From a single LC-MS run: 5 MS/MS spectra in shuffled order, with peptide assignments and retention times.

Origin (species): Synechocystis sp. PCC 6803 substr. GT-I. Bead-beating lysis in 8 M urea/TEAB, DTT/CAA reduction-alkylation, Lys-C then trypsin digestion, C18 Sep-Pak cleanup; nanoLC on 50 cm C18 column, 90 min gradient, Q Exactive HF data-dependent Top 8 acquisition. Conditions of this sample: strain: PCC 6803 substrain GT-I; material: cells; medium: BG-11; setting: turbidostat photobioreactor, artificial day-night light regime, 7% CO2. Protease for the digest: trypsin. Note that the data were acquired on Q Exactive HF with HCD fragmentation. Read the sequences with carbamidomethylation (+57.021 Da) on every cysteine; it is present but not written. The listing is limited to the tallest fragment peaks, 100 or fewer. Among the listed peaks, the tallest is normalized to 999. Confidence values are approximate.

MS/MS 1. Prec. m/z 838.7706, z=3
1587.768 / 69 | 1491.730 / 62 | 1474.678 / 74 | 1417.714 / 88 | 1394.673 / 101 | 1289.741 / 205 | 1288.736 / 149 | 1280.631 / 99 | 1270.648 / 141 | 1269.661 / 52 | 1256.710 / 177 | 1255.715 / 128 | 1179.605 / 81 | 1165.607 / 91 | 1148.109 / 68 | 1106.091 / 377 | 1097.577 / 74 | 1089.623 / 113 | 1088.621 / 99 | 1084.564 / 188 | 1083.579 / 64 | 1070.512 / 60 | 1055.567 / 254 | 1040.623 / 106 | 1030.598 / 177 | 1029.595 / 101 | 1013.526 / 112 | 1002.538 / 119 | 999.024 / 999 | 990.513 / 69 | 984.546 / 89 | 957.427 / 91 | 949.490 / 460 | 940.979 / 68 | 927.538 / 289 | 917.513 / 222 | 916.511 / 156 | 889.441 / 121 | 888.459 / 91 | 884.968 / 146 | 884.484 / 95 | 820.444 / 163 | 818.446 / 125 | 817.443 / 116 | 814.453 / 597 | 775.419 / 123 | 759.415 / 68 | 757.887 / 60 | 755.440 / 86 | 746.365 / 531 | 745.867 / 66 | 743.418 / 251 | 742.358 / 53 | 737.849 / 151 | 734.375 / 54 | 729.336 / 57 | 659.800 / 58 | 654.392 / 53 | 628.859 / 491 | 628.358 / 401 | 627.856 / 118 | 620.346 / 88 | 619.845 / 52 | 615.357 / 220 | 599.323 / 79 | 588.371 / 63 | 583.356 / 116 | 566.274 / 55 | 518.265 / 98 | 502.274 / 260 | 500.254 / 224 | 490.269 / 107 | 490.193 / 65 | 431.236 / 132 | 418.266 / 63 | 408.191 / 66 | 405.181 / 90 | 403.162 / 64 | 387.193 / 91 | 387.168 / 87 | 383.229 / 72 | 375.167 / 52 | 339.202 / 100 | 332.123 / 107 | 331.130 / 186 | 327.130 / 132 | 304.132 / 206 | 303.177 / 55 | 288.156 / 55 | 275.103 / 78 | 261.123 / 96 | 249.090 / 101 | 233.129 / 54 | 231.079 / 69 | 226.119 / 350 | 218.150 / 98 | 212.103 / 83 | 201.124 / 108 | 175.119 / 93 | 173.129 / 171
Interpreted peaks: 999.024 = y17++, 814.453 = y7, 949.490 = y16++, 1106.091 = y19++, 927.538 = y8, 502.274 = y4, 1055.567 = y18++, 743.418 = y6, 500.254 = b5-H2O, 615.357 = y5, 304.132 = b3, 820.444 = y14++, 737.849 = b13++, 884.968 = y15++, 431.236 = y3, 490.269 = a5, 1040.623 = y9, 249.090 = internal M[Oxidation]T, 518.265 = b5, 175.119 = y1, 405.181 = b4, 387.168 = b4-H2O, 1179.605 = y20++, 599.323 = b6-H2O, 1474.678 = b13, 231.079 = internal M[Oxidation]T-H2O, 990.513 = y17-NH3++, 1587.768 = b14, 940.979 = y16-NH3++, 729.336 = b13-NH3++, 303.177 = y2
Call: GVM[Oxidation]TLVEEARENELIAQLAQQR [99%]
Likely interfering peptide: QYGAPQIVNDGITVAK, 2+, precursor 837.45. Ions: 218.150 = y2, 418.266 = y4, 588.371 = y6, 817.443 = y8, 916.511 = y9, 1029.595 = y10
Retention time: 53.1 min

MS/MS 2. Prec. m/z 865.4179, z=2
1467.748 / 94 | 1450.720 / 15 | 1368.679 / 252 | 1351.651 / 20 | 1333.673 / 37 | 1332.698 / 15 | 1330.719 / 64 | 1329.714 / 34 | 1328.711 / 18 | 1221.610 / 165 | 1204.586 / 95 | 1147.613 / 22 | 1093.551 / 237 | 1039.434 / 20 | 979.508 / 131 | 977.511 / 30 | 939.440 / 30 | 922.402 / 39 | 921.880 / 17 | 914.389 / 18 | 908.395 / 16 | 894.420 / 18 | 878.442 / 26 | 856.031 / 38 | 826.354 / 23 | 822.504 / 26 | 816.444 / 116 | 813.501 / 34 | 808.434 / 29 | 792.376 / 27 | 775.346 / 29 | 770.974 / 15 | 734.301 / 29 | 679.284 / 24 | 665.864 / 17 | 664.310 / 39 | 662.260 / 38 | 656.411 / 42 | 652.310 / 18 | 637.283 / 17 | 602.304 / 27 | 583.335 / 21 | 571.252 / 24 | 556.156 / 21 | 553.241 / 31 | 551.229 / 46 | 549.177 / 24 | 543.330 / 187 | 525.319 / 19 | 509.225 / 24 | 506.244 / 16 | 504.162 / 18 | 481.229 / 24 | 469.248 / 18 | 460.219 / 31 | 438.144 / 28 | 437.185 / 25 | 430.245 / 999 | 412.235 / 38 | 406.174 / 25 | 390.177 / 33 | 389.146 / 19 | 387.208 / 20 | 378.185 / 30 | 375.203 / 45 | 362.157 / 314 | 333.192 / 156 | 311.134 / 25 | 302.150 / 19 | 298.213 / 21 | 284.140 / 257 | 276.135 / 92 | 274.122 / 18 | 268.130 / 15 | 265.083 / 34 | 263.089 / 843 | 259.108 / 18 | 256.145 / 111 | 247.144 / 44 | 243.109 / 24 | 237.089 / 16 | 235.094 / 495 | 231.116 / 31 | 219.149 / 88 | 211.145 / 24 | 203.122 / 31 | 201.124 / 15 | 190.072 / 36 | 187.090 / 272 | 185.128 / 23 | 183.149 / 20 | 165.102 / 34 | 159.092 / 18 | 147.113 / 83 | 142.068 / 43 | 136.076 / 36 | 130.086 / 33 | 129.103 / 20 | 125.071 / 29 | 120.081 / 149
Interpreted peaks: 430.245 = y3, 263.089 = b2, 235.094 = a2, 362.157 = b3, 284.140 = internal PW, 1368.679 = y10, 1093.551 = y8, 543.330 = y4, 1221.610 = y9, 333.192 = y2, 120.081 = imm F, 979.508 = y7, 816.444 = y6, 256.145 = internal PW-CO, 1204.586 = y9-NH3, 1467.748 = y11, 276.135 = internal FQ, 219.149 = internal VF-CO, 147.113 = y1, 551.229 = internal NYCL, 375.203 = internal VFQ, 247.144 = internal VF, 656.411 = y5, 412.235 = y3-H2O, 136.076 = imm Y, 130.086 = y1-NH3, 390.177 = internal FQN, 231.116 = internal MV, 203.122 = internal MV-CO, 553.241 = internal FQNY, 378.185 = internal MVF, 734.301 = b6-NH3, 438.144 = internal NYC, 437.185 = internal YCL, 406.174 = internal QNY, 211.145 = internal LP, 481.229 = a4, 243.109 = internal QN, 509.225 = b4, 1351.651 = y10-NH3, 183.149 = internal LP-CO, 387.208 = internal CLL, 129.103 = y1-H2O, 525.319 = y4-H2O, 159.092 = imm W, 914.389 = b7, 274.122 = internal CL, 637.283 = b5, 506.244 = internal MVFQ, 1450.720 = y11-NH3
Call: MMVFQNYCLLPWK [99%]
Retention time: 62.8 min

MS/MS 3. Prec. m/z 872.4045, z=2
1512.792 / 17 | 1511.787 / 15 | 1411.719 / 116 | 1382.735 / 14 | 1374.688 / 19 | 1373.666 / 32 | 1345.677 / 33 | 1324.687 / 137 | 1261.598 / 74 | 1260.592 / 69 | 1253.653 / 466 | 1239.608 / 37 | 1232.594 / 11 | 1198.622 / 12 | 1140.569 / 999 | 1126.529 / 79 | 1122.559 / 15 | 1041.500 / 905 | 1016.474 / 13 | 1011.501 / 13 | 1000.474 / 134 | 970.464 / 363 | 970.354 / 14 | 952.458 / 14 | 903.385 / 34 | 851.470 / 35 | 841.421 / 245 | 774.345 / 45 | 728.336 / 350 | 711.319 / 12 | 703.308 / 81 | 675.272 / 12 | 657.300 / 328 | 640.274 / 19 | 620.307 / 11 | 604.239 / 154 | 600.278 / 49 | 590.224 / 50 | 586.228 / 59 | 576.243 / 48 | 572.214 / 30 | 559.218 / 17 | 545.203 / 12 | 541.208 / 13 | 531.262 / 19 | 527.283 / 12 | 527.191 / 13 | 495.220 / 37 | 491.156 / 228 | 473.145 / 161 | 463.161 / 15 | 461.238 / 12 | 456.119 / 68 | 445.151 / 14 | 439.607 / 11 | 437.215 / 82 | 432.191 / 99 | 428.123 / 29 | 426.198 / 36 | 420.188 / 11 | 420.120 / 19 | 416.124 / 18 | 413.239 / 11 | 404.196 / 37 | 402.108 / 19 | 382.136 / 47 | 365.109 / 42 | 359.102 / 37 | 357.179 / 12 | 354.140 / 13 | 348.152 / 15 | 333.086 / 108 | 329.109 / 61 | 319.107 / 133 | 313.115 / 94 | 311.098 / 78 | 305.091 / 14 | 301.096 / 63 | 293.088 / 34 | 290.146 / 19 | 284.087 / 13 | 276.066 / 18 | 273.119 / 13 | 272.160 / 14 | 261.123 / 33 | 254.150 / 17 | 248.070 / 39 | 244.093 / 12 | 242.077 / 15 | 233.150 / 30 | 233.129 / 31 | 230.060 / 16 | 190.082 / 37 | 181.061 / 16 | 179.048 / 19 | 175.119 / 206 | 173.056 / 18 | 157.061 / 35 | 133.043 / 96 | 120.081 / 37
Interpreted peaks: 1140.569 = y10, 1041.500 = y9, 1253.653 = y11, 970.464 = y8, 728.336 = y6, 657.300 = y5, 841.421 = y7, 491.156 = b5, 175.119 = y1, 473.145 = b5-H2O, 604.239 = b6, 1324.687 = y12, 319.107 = internal CSA, 1411.719 = y13, 333.086 = b3, 432.191 = internal CSAI, 133.043 = imm C(cam), 437.215 = y3, 703.308 = b7, 1126.529 = b12-H2O, 301.096 = internal CSA-H2O, 586.228 = b6-H2O, 600.278 = y4, 576.243 = a6, 774.345 = b8, 248.070 = internal CS, 120.081 = imm F, 903.385 = b9, 290.146 = y2, 420.120 = b4, 640.274 = y5-NH3, 402.108 = b4-H2O, 173.056 = b2, 276.066 = internal DC, 254.150 = internal SAI-H2O, 230.060 = internal CS-H2O, 463.161 = a5, 1122.559 = y10-H2O, 305.091 = a3, 952.458 = y8-H2O, 272.160 = internal SAI, 273.119 = y2-NH3, 1016.474 = b10, 420.188 = y3-NH3, 413.239 = internal IVAE
Call: GDCSAIVAEIAGYFDR [99%]
Retention time: 66.8 min

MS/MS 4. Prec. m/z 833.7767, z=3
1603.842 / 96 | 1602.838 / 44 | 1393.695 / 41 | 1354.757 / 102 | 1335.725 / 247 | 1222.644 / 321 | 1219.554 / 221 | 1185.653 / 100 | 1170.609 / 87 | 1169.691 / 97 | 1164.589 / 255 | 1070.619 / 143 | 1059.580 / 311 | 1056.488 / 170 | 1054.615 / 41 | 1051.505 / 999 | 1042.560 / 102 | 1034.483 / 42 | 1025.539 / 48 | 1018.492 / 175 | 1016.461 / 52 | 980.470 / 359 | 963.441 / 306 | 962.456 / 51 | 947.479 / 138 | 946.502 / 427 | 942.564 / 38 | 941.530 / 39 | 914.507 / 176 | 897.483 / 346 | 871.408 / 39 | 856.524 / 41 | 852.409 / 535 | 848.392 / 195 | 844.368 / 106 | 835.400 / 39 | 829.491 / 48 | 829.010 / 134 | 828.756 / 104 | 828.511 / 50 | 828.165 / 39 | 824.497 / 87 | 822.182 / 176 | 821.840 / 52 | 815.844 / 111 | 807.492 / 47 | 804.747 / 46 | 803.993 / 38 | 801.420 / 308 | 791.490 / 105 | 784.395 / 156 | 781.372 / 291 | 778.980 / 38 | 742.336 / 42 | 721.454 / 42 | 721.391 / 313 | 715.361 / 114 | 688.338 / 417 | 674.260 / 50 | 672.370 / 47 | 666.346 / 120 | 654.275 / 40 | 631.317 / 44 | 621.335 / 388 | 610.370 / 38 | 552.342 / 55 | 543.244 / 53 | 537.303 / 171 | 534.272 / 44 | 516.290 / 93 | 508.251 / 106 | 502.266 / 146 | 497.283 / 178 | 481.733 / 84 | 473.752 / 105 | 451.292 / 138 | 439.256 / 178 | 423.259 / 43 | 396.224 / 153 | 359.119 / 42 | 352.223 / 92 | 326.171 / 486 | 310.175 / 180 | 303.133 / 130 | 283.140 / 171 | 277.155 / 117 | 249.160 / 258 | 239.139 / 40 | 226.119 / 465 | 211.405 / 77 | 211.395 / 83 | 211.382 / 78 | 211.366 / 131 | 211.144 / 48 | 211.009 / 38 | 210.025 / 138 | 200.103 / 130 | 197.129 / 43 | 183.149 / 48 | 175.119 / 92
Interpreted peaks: 1051.505 = y9, 852.409 = y7, 326.171 = internal PLD, 688.338 = y12-NH3++, 621.335 = internal PQPGQL, 980.470 = y8, 897.483 = b8, 1222.644 = b11, 963.441 = y8-NH3, 781.372 = y6, 249.160 = a2, 1164.589 = y10, 1335.725 = b12, 310.175 = y2, 439.256 = internal LPLD, 537.303 = y4, 283.140 = internal QPG, 784.395 = b7, 396.224 = internal PGQL, 502.266 = b4, 666.346 = y5, 277.155 = b2, 508.251 = internal PQPGQ, 481.733 = y8-H2O++, 552.342 = internal PLDLI, 962.456 = y8-H2O, 1602.838 = y14, 423.259 = y3, 359.119 = internal DEN, 1034.483 = y9-NH3
Call: LYPQPGQLPLDLIAQADENLYK [99%]
Retention time: 68.8 min

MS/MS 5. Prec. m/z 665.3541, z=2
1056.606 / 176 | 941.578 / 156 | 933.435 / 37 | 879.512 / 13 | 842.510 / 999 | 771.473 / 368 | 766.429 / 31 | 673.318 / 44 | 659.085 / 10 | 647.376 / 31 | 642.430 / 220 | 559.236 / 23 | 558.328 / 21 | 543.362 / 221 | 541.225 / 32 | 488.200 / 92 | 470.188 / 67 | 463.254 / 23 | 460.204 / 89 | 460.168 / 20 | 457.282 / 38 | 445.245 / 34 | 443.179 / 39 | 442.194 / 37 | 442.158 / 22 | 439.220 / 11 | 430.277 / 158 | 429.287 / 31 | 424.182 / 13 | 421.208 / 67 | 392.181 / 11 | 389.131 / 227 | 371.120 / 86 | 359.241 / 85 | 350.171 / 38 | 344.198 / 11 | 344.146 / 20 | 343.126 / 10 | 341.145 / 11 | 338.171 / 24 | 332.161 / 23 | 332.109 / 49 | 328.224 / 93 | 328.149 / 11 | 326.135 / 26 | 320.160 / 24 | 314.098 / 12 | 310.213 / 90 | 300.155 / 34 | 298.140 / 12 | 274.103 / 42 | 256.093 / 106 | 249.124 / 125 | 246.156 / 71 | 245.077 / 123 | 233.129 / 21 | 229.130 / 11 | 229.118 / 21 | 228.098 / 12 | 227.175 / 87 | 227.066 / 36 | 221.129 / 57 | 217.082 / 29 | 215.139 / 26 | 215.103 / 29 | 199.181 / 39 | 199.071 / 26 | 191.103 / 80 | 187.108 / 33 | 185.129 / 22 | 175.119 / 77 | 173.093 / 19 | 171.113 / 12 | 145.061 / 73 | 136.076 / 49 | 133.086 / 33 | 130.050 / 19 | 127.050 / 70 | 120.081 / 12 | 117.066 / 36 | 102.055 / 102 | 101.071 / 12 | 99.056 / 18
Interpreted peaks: 842.510 = y8, 771.473 = y7, 389.131 = b4, 543.362 = y5, 642.430 = y6, 1056.606 = y10, 430.277 = y4, 941.578 = y9, 245.077 = internal ED, 256.093 = b3-H2O, 102.055 = imm E, 488.200 = b5, 460.204 = a5, 371.120 = b4-H2O, 359.241 = y3, 175.119 = y1, 145.061 = b2, 246.156 = y2, 127.050 = b2-H2O, 470.188 = b5-H2O, 332.109 = internal SED, 274.103 = b3, 117.066 = a2, 227.066 = internal ED-H2O, 300.155 = internal VAE, 187.108 = internal DV-CO, 541.225 = b6-H2O, 215.103 = internal DV, 217.082 = internal SE, 326.135 = internal EDV-H2O, 199.071 = internal SE-H2O, 559.236 = b6, 185.129 = internal LA, 229.118 = internal EV, 344.146 = internal EDV, 314.098 = internal SED-H2O, 171.113 = internal VA, 229.130 = y2-NH3
Call: GSEDVAEVLALAR [99%]
Retention time: 52.4 min